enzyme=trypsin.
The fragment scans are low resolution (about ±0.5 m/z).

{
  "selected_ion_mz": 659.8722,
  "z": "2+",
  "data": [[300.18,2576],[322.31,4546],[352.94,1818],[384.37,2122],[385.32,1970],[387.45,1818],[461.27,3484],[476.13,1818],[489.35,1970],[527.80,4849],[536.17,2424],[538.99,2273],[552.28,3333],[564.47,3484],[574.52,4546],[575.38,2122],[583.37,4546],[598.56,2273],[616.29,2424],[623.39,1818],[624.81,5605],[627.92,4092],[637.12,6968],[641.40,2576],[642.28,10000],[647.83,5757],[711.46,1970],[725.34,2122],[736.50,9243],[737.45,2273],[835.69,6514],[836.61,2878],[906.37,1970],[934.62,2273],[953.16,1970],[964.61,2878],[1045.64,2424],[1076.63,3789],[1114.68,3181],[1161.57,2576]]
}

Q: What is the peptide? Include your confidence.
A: EILGAVATLEFR, firm

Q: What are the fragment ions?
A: 736.50 = y6; 835.69 = y7; 322.31 = y2; 583.37 = b6; 1076.63 = y10; 564.47 = y4; 836.61 = y7 M+1; 538.99 = y10^2; 906.37 = y8

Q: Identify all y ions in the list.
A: y2, y4, y6, y7, y8 and y10.

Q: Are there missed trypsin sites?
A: It has none.